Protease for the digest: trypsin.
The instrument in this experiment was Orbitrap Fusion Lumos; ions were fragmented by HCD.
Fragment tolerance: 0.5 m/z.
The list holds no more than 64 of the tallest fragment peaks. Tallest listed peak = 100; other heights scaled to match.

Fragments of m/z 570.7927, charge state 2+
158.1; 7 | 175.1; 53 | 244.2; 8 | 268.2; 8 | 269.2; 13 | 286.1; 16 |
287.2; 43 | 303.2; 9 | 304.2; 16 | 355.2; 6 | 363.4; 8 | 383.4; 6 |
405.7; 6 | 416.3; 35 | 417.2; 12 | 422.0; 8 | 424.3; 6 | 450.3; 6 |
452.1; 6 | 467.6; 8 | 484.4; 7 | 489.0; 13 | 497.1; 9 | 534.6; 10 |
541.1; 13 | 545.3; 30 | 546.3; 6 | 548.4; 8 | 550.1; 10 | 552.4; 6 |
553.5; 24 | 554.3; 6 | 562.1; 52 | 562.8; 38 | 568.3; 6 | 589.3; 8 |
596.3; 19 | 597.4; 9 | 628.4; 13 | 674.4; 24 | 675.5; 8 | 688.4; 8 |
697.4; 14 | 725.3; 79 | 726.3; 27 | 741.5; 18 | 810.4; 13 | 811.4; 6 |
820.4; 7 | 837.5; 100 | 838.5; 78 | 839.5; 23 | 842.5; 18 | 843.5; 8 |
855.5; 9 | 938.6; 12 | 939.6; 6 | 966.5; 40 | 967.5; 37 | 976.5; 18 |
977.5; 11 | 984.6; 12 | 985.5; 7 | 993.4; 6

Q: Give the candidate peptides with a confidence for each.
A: FRYEEIQR [0.99]

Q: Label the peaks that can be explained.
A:
ion	m/z
y1+	175.1
y2+	303.2
y3+	416.3
y4+	545.3
y5+	674.4
y6+	837.5
b2+	304.2
b4+	596.3
b5+	725.3
b7+	966.5
y1-NH3+	158.1
y7-NH3+	976.5
b2-NH3+	287.2
b3-NH3+	450.3
a4+	568.3
a5+	697.4
a6+	810.4
b2-H2O+ or y2-NH3+	286.1
prec-H2O++	562.1
y3+ 13C	417.2
y4+ 13C	546.3
b4+ 13C	597.4
y5+ 13C	675.5
b5+ 13C	726.3
y7-NH3+ 13C	977.5

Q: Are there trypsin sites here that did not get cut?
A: 1 missed, following R2.

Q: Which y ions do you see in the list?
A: y1, y2, y3, y4, y5 and y6.

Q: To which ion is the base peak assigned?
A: Peak m/z 837.5 -> y6+: the last 6 residues (YEEIQR), charge 1+.

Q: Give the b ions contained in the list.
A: b2, b4, b5 and b7.